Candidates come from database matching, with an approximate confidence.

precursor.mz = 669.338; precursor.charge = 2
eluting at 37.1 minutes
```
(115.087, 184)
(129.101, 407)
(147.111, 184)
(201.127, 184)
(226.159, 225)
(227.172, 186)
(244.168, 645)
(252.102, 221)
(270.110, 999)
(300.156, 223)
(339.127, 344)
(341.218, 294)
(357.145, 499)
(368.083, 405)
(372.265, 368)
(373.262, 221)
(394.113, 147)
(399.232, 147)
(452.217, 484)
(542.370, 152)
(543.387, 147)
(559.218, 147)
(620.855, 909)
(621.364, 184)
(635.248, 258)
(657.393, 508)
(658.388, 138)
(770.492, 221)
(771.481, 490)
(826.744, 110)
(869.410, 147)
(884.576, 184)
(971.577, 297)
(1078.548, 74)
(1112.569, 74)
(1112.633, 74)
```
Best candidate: S(ph)AESLIDAVKPK
ID confidence: 65%
Not ruled out: SAES(ph)LIDAVKPK, probability 35%
Matched peaks (top candidate):
147.111 → y(1)
244.168 → y(2)
270.110 → b(3)-98
300.156 → int(IDA)
357.145 → b(4)-98
368.083 → b(3)
372.265 → y(3)
542.370 → y(5)
657.393 → y(6)
770.492 → y(7)

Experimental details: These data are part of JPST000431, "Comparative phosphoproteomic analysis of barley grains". Sample details: organism: Hordeum vulgare; material: seed embryo; extract: phosphopeptide enrichment (HAMMOC). Proteins were cut into peptides with trypsin. MS/MS acquired on TripleTOF 5600.